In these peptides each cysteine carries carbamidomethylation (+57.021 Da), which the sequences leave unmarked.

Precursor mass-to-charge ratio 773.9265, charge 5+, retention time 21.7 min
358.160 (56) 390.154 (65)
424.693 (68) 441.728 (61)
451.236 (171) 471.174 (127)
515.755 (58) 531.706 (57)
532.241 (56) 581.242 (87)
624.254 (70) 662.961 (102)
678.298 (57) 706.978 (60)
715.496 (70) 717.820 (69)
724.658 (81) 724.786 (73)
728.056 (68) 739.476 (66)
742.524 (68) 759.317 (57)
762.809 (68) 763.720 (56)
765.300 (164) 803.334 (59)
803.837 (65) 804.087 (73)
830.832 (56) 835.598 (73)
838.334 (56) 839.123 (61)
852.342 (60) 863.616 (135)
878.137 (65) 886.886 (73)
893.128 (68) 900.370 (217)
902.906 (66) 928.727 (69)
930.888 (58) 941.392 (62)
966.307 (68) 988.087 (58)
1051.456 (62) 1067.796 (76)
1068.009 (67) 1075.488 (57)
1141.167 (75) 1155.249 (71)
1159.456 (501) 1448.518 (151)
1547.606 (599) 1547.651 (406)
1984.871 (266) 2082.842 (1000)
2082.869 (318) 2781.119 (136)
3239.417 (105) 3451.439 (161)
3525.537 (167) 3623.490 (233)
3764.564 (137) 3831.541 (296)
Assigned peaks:
  451.24 y8++
  515.76 y9++
  624.25 y16+++
  2082.84 y18
  852.34 y22+++
  2781.12 y24
  3451.44 y30
  900.37 b8
  1547.61 b27++
  886.89 y16-H3PO4++
  1984.87 y18-H3PO4
  358.16 internal EVE
  471.17 internal PEDE
Interpretation: NEGNLENEGKPEDEVEPDDEGKS[+79.9663]DEEEKPDVEGK (90%)
Theoretical neutral mass: 3864.5858 Da; Precursor error: +2.7 ppm; Bonds covered: 9 of 33; Protein: Transcription elongation factor A protein-like 3 (TCEAL3, Q969E4); Protein positions: 8-41; Species: Homo sapiens

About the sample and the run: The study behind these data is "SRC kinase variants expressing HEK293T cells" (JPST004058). The sample was taken from Homo sapiens. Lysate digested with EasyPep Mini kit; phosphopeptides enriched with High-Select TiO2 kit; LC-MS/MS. Protein cleavage by trypsin.